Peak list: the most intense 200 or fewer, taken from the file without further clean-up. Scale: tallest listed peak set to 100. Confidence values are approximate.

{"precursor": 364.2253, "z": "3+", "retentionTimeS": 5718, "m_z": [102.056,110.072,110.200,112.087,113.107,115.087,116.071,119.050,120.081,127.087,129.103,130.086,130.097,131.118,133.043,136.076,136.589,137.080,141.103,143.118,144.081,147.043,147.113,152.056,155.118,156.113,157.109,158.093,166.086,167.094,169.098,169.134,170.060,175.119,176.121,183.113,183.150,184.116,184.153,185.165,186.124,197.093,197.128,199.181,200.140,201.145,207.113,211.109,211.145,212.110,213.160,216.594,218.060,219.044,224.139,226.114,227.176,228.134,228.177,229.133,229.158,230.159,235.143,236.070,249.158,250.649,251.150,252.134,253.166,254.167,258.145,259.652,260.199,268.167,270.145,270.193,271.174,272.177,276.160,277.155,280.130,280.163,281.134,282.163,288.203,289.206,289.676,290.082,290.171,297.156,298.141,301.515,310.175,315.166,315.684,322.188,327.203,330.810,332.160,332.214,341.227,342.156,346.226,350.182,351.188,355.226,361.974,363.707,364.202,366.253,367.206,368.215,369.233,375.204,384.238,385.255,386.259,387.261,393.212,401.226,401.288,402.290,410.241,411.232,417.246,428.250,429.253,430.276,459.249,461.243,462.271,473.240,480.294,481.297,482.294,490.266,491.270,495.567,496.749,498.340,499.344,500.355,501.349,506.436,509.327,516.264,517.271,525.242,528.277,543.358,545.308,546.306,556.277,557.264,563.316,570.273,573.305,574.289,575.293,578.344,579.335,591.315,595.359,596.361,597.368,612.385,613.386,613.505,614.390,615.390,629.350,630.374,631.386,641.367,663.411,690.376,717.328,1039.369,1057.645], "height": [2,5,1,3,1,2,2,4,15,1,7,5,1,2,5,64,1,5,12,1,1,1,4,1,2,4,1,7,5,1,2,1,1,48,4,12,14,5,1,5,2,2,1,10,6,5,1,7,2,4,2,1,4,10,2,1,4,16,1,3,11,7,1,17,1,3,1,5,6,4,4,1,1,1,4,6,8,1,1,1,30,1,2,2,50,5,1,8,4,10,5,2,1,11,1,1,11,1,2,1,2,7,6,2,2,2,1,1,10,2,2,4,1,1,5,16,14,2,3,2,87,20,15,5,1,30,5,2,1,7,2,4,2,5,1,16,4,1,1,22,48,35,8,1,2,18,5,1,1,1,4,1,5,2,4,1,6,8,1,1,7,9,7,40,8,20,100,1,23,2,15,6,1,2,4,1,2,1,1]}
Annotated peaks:
m/z 175.119: y1 +R
m/z 288.203: y2 +L
m/z 401.288: y3 +L
m/z 500.355: y4 +V
m/z 332.214: y5²⁺ +Y
m/z 315.166: b2 +EK[Carbamidomethyl]
m/z 428.250: b3 +I
m/z 591.315: b4 +Y
m/z 690.376: b5 +V
m/z 157.109: y1-H2O
m/z 158.093: y1-NH3
m/z 270.193: y2-H2O
m/z 271.174: y2-NH3
m/z 297.156: b2-H2O
m/z 298.141: b2-NH3
m/z 410.241: b3-H2O
m/z 573.305: b4-H2O
m/z 574.289: b4-NH3
m/z 102.056: a1
m/z 563.316: a4
m/z 462.271: internal-K[Carbamidomethyl]IY
m/z 112.087: immonium R-NH3
m/z 136.076: immonium Y
m/z 137.080: immonium Y isotope
m/z 176.121: y1 isotope
m/z 272.177: y2-NH3 isotope
m/z 289.206: y2 isotope
m/z 402.290: y3 isotope
m/z 429.253: b3 isotope
m/z 575.293: b4-NH3 isotope
ID: EK[Carbamidomethyl]IYVLLR, leaning; else E[Carbamidomethyl]KIYVLLR, doubtful; else [Carbamidomethyl]-EKIYVLLR, doubtful
Same sequence; the site is what is uncertain.

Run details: The sample: organism: Gallus gallus; fraction: high-pH fraction 7. The digesting enzyme was trypsin. Mass spectrometer: Q Exactive. Fragmentation method: HCD.